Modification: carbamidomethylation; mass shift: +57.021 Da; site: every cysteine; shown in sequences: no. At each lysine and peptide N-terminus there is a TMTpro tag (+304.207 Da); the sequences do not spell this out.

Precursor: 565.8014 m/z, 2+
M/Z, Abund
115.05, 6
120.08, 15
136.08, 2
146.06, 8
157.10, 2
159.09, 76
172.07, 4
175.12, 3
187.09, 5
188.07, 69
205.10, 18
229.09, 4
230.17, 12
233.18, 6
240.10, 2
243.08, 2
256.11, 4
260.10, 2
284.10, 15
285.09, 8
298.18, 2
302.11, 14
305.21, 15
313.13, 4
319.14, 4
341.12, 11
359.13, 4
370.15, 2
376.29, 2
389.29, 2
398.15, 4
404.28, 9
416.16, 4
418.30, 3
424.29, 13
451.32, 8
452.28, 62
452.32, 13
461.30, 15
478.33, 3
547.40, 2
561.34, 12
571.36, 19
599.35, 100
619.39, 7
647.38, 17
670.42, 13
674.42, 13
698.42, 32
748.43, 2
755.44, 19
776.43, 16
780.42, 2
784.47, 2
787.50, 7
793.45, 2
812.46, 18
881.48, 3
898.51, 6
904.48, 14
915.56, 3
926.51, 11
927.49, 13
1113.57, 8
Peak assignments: 205.10 y1, 319.14 y2, 452.28 b1, 599.35 b2, 698.42 b3, 755.44 b4, 812.46 b5, 926.51 b6, 187.09 y1-H2O, 302.11 y2-NH3, 359.13 y3-NH3, 416.16 y4-NH3, 424.29 a1, 571.36 a2, 670.42 a3, 784.47 a5, 898.51 a6, 115.05 int(GG), 157.10 int(VG), 172.07 int(GN), 229.09 int(GGN), 120.08 imm. F, 159.09 imm. W, 305.21 cleaved tag
Ranked matches:
  FFVGGNW - 0.99
PTMs: only the fixed ones | Theoretical neutral mass: 1129.5881 Da | Cleavages seen: 6 of 6 | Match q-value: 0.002 | Measured neutral mass: 1129.588 Da | Order not fixed by the main ion series: none

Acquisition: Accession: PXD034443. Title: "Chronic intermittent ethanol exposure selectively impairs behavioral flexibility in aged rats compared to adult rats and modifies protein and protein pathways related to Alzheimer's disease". The sample was obtained from Rattus norvegicus. Recorded for this sample: material: hippocampus; time: young adult (8 weeks old at start); tmt mix: ethanol gavage and water gavage rats; fraction: 18. Cleaved with trypsin. The measurements were made on Q Exactive HF.